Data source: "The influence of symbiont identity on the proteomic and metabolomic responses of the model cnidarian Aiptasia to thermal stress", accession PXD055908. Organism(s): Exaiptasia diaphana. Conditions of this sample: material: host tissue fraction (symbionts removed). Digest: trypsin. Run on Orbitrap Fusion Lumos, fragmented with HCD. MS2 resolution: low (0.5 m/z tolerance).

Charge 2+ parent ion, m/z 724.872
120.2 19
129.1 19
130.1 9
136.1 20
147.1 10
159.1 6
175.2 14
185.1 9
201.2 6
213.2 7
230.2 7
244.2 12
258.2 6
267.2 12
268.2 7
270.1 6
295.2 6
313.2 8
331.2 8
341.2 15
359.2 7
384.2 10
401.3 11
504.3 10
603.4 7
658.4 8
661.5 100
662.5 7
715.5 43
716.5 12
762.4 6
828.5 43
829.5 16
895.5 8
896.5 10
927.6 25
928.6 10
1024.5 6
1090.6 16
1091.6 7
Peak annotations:
175.2: y1 +R
401.3: y3 +PE
658.4: y6 +GSI
715.5: y7 +G
828.5: y8 +I
927.6: y9 +V
1090.6: y10 +Y
359.2: b4
384.2: y3-NH3
213.2: b2-H2O
270.1: b3-H2O
341.2: b4-H2O
504.3: b5-H2O
603.4: b6-H2O
331.2: a4
136.1: immonium Y
716.5: y7 isotope
829.5: y8 isotope
928.6: y9 isotope
1091.6: y10 isotope
ID: ETGAYVIGGSIPER
Estimated probability: 0.99
Molecular formula: C63H101N17O22 | Bond coverage: 7 of 13 | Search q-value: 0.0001 | From protein: omega-amidase (A0A913WRT9) | Neutral mass: 1447.729 Da